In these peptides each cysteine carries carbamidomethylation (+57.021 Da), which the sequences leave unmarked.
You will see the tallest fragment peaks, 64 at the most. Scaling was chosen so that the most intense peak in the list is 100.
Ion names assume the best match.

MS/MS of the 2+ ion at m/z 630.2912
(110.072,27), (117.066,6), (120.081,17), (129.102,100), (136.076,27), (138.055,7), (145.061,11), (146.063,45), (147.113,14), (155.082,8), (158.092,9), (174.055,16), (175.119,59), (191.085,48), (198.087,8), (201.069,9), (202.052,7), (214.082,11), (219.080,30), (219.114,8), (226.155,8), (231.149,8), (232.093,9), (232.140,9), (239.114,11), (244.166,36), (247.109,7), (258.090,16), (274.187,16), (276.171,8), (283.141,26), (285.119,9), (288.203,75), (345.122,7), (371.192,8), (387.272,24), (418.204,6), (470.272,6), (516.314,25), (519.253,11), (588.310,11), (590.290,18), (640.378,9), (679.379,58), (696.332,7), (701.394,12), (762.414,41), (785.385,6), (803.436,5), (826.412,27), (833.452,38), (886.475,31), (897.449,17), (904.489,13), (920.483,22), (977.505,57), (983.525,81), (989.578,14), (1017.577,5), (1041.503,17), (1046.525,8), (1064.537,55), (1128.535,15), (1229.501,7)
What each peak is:
* 175.119 = y1 +R
* 274.187 = y2 +V
* 387.272 = y3 +L
* 516.314 = y4 +E
* 679.379 = y5 +Y
* 826.412 = y6 +M[+15.9949]
* 897.449 = y7 +A
* 1041.503 = y9 +GS
* 1128.535 = y10 +S
* 219.080 = b2 +MS
* 158.092 = y1-17
* 762.414 = y6-64
* 833.452 = y7-64
* 920.483 = y8-64
* 977.505 = y9-64
* 1064.537 = y10-64
* 201.069 = b2-18
* 258.090 = b3-18
* 345.122 = b4-18
* 191.085 = a2
* 214.082 = internal SGS-18
* 232.093 = internal SGS
* 136.076 = immonium Y
Rank 1: MSGSAM[+15.9949]YELVR (high, 99%)
Modified residues: oxidation on M6
Calculated monoisotopic mass: 1258.5686 Da
Bond coverage: 9 of 10
Precursor neutral mass: 1258.568 Da

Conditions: The study's record names Spodoptera frugiperda and Trichoplusia ni. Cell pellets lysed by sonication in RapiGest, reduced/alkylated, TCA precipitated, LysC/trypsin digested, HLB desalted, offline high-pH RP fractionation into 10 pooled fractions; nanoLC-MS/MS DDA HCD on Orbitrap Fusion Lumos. Conditions of this sample: strain: Sf21; material: cells; extract: tryptic peptides, high pH reversed-phase prefractionated; method: MaxQuant Andromeda peak list, HCD FTMS. Proteolysis was carried out with trypsin. Fragments with a clear isotope pattern were recalculated as singly charged ions.